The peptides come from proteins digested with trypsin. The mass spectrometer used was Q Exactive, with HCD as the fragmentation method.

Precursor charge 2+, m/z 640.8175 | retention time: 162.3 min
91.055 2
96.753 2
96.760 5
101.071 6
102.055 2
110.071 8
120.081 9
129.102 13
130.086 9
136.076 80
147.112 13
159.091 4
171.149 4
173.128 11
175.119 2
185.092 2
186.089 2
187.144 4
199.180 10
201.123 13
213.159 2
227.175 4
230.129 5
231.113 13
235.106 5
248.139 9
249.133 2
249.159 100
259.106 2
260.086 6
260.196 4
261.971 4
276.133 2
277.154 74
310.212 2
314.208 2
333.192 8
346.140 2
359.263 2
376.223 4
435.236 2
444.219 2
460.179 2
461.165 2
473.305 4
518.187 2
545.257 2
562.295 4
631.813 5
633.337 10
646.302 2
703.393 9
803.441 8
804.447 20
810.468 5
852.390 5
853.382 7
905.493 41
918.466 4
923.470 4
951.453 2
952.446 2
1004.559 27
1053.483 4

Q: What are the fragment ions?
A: a1 at 101.071 | imm F at 120.081 | y1-H2O at 129.102 | y1-NH3 at 130.086 | y1 at 147.112 | imm W at 159.091 | a2 at 248.139 | b2-NH3 at 259.106 | b2 at 276.133 | y2 at 333.192 | b3-NH3 at 346.140 | y3-NH3 at 444.219 | b4-H2O at 460.179 | b4-NH3 at 461.165 | b5-NH3 at 518.187 | y4 at 562.295 | p-H2O²⁺ at 631.813 | y5 at 633.337 | y7 at 803.441 | y8 at 918.466

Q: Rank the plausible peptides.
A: {"QFSDGIATQWK": "firm"}
Likely interfering peptide: YLVTTTENVLK (2+, m/z 640.86): y2 at 260.196 | b2 at 277.154 | y3 at 359.263 | b3 at 376.223 | y4 at 473.305 | y6 at 703.393 | y7 at 804.447 | y8 at 905.493 | y9 at 1004.559